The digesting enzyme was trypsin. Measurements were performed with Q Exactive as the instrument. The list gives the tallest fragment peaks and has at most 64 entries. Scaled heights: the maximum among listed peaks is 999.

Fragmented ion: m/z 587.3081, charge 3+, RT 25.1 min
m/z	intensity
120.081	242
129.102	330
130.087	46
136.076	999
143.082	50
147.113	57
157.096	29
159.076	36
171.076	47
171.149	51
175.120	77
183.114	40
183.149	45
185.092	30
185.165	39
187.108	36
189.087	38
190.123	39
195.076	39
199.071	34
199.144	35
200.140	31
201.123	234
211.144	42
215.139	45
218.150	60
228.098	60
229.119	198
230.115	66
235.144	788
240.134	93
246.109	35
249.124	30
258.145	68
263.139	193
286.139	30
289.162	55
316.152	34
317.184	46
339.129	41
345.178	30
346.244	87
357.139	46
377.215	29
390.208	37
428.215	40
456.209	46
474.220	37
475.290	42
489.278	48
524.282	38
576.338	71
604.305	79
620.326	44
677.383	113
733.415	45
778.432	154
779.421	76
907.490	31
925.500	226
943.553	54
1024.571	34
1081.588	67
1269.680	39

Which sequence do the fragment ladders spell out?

The precursor ion (m/z 587.3081, charge 3+) has a neutral mass of 1758.902 Da.

y series, reading in from the C-terminus, initial value water plus a proton (19.018):
y1 147.113: +128.095 = K
y2 218.150: +71.037 = A
y3 346.244: +128.094 = K
y4 475.290: +129.046 = E
y5 576.338: +101.048 = T
y6 677.383: +101.045 = T
y7 778.432: +101.049 = T
y8 925.500: +147.068 = F
y9 1024.571: +99.071 = V
y10 1081.588: +57.017 = G
y12 1269.680: +188.092 = a gap that may be S + T (this step gives no order)
Between the last y ion and the whole peptide (MH+): 490.23 = a gap that this step does not resolve

What the steps support is [490.23 Da][188.092 Da]GVFTTTEKAK; they leave the rest open.

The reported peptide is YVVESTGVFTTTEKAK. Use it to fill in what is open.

490.23: YVVE, 490.243 by calculation
188.092: ST, 188.080 by calculation
Calculated mass 1758.904 Da; observed 1758.902 Da.

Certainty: almost certain, 99%
Annotated peaks: 147.113 is y1 | 218.150 is y2 | 346.244 is y3 | 475.290 is y4 | 576.338 is y5 | 677.383 is y6 | 778.432 is y7 | 925.500 is y8 | 1024.571 is y9 | 1081.588 is y10 | 1269.680 is y12 | 263.139 is b2 | 129.102 is y1-18 | 130.087 is y1-17 | 200.140 is y2-18 | 201.123 is y2-17 | 907.490 is y8-18 | 235.144 is a2 | 157.096 is int GV | 159.076 is int TG | 171.076 is int ST-18 | 171.149 is int VV-28 | 189.087 is int ST | 199.144 is int VV | 228.098 is int STG-18 | 229.119 is int VE | 240.134 is int EK-18 | 246.109 is int STG | 249.124 is int FT | 258.145 is int EK | 316.152 is int VES | 345.178 is int STGV | 120.081 is F immonium | 136.076 is Y immonium